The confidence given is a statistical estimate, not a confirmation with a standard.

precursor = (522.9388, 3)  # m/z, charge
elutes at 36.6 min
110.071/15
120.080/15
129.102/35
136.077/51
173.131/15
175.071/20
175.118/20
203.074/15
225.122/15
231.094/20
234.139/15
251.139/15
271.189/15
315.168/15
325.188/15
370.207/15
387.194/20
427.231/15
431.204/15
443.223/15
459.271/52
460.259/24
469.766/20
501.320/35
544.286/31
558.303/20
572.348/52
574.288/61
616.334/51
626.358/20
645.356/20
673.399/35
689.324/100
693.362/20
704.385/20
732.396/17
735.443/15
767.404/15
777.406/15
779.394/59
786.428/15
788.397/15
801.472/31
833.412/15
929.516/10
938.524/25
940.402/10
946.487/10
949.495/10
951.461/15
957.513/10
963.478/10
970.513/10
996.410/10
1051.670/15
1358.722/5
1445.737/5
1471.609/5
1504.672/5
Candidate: KGPGLYYVDDNGLR [highly likely, 90%]
Molecular formula: C70H107N19O22; Calculated monoisotopic mass: 1565.7838 Da; Error: +6.9 ppm; Bond coverage: 6 of 13; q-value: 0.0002; Measured neutral mass: 1565.795 Da; Order taken from the database: K1-Y6, N11-L13
Assignments: 136.077 Y immonium, 175.118 y1+, 325.188 int. GPGL, 459.271 y4+, 574.288 y5+, 616.334 b6+, 689.324 y6+, 693.362 int. PGLYYV, 779.394 b7+, 788.397 y7+, 951.461 y8+

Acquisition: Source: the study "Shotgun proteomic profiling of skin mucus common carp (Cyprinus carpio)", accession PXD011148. The sample comes from Cyprinus carpio. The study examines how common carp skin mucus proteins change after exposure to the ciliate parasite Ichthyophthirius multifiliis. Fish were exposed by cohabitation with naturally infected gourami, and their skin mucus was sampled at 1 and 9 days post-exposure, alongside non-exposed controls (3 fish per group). The sample: material: skin mucus; treatment: non-exposed control; group: non-exposed control. Proteins were digested with trypsin. Instrument = TripleTOF 5600.